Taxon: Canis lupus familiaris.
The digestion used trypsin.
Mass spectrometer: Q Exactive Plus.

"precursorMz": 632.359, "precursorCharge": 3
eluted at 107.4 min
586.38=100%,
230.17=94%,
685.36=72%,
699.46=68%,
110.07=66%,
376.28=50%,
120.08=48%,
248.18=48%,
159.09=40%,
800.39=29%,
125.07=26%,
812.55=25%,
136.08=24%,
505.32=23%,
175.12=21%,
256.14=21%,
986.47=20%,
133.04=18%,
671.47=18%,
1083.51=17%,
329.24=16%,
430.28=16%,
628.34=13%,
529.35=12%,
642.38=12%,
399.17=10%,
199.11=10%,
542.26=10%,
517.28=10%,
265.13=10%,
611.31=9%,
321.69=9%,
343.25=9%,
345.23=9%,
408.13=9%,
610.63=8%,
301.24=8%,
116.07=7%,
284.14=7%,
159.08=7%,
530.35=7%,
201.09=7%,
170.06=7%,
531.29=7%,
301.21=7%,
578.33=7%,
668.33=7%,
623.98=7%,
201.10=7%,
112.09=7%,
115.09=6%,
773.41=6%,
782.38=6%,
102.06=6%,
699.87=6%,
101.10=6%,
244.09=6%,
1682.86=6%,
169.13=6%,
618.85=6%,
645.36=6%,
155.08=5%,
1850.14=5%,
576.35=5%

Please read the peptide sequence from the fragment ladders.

Precursor m/z = 632.359, charge = 3+, neutral mass = 1894.055 Da.

y ions in order from the C-terminus, measured from water plus a proton (19.018):
y1 175.12: +156.10 = R
y3 345.23: +170.11 = maybe A + V, or G + L/I; order not shown
y ion 531.29: +186.06 = maybe W, or A + D, or E + G; order not shown
y ion 628.34: +97.05 = P
y ion 685.36: +57.02 = G
y ion 800.39: +115.03 = D
y ion 986.47: +186.08 = W
y ion 1083.51: +97.04 = P
From the final y ion to the whole peptide (MH+): 811.55 = a gap of unknown composition

b series, N-terminal end first, starting from the mass of a proton (1.007):
b1 329.24: +328.23 = V with the terminal +229.16
b2 430.28: +101.04 = T
b3 529.35: +99.07 = V
b4 586.38: +57.03 = G
b5 699.46: +113.08 = L/I
b6 812.55: +113.09 = L/I

The steps fix [+229.1629]-VTVGLLPWDGP(186.06 Da)(170.11 Da)R, where a mass stands for residues that they leave open. Read L as L or I.

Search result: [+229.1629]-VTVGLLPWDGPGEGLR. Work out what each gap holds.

- GE: calculated 186.064, observed 186.06
- GL: calculated 170.106, observed 170.11
The peptide's calculated mass is 1894.052 Da.

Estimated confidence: confident, 99%
Marked peaks:
- b_4, 586.38
- tag ion, 230.17
- y_7, 685.36
- b_5, 699.46
- imm. W, 159.09
- y_8, 800.39
- b_6, 812.55
- y_1, 175.12
- int. PW-CO, 256.14
- y_9, 986.47
- a_5, 671.47
- y_10, 1083.51
- b_1, 329.24
- b_2, 430.28
- y_6, 628.34
- b_3, 529.35
- int. PWD, 399.17
- y_10++, 542.26
- y_6-NH3, 611.31
- y_3, 345.23
- a_1, 301.24
- int. PW, 284.14
- y_5, 531.29
- y_7-NH3, 668.33
- imm. R-NH3, 112.09
- y_8-H2O, 782.38
- imm. E, 102.06
- int. GEG, 244.09
- int. GP, 155.08